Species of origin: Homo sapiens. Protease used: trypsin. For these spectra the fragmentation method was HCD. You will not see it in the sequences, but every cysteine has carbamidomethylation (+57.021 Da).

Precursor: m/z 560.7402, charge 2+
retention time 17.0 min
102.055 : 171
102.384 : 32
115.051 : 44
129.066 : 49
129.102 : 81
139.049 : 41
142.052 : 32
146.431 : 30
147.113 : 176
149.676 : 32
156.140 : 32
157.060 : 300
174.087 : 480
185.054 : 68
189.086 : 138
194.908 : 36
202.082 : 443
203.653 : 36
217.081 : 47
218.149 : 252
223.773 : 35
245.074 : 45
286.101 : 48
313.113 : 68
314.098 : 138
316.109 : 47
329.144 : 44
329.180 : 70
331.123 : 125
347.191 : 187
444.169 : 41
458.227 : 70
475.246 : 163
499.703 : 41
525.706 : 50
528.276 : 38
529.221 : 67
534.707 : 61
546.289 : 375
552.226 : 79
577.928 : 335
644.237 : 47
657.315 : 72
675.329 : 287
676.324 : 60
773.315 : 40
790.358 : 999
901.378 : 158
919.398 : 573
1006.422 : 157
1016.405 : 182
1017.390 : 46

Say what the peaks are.
147.11: y1 +K; 218.15: y2 +A; 347.19: y3 +E; 475.25: y4 +Q; 546.29: y5 +A; 675.33: y6 +E; 790.36: y7 +D; 919.40: y8 +E; 1006.42: y9 +S; 202.08: b2 +NS; 331.12: b3 +E; 129.10: y1-H2O; 329.18: y3-H2O; 458.23: y4-NH3; 528.28: y5-H2O; 657.32: y6-H2O; 901.38: y8-H2O; 185.05: b2-NH3; 313.11: b3-H2O; 314.10: b3-NH3; 174.09: a2; 552.23: precursor-NH3++; 189.09: internal-SE-CO; 217.08: internal-SE; 245.07: internal-ED; 329.14: internal-EAQ; 444.17: internal-DEAQ; 102.06: immonium E

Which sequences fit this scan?
NSEDEAQEAK 0.99

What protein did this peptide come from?
NBAS subunit of NRZ tethering complex (NBAS, A2RRP1), residues 1936 to 1945.

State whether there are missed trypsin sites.
Zero.

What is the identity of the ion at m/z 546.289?
m/z 546.289 is labelled y5, which refers to the last 5 residues (AQEAK), charge 1+.